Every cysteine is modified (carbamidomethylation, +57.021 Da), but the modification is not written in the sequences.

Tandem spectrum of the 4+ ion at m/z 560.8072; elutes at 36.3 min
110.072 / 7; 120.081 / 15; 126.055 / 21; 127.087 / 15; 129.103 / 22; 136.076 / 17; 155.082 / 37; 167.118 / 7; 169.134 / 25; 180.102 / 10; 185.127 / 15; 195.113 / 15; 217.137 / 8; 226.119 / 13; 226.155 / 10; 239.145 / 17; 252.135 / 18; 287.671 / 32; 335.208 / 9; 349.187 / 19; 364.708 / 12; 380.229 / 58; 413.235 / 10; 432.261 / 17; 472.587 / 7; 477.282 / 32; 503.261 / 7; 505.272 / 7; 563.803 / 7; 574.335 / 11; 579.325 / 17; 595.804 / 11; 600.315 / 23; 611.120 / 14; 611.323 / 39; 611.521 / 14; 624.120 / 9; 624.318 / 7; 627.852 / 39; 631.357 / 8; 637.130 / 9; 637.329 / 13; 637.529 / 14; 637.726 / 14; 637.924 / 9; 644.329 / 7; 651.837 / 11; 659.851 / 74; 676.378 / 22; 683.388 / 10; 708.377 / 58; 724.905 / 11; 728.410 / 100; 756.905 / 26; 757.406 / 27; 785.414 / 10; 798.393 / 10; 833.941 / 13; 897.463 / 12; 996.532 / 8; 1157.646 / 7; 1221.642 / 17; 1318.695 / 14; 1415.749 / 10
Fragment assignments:
| m/z | ion |
|---|---|
| 798.393 | y6 |
| 897.463 | y7 |
| 996.532 | y8 |
| 1221.642 | y10 |
| 611.323 | y10(2+) |
| 1318.695 | y11 |
| 659.851 | y11(2+) |
| 1415.749 | y12 |
| 708.377 | y12(2+) |
| 472.587 | y12(3+) |
| 756.905 | y13(2+) |
| 785.414 | y14(2+) |
| 833.941 | y15(2+) |
| 226.155 | b2 |
| 380.229 | b4 |
| 477.282 | b5 |
| 239.145 | b5(2+) |
| 574.335 | b6 |
| 287.671 | b6(2+) |
| 728.410 | b8 |
| 364.708 | b8(2+) |
| 413.235 | b9(2+) |
| 129.103 | y1-H2O |
| 1157.646 | y10-CH4SO |
| 579.325 | y10-CH4SO(2+) |
| 627.852 | y11-CH4SO(2+) |
| 676.378 | y12-CH4SO(2+) |
| 724.905 | y13-CH4SO(2+) |
| 127.087 | internal-PG-CO |
| 155.082 | internal-PG |
| 167.118 | internal-PP-CO |
| 195.113 | internal-PP |
| 226.119 | internal-PQ |
| 252.135 | internal-PPG |
| 349.187 | internal-PPGP |
| 503.261 | internal-PGPPPG |
| 136.076 | imm Y |
| 757.406 | y13(2+)+i |
Ranked matches: {"KPPGPPPGPPPPQVVQM(+15.99)YGRK": "99%"}
Modified residues: oxidation on M17
Error: +2.7 ppm
Bond coverage: 12 of 20
Protein match: WW domain-binding protein 11 (WBP11, Q9Y2W2)
Species: Homo sapiens

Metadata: The sample under study is from Homo sapiens. Recorded for this sample: strain: HEK293; material: cells; method: SILAC labelling; fraction: 11. The protease used was trypsin. Fragment ions were generated by HCD.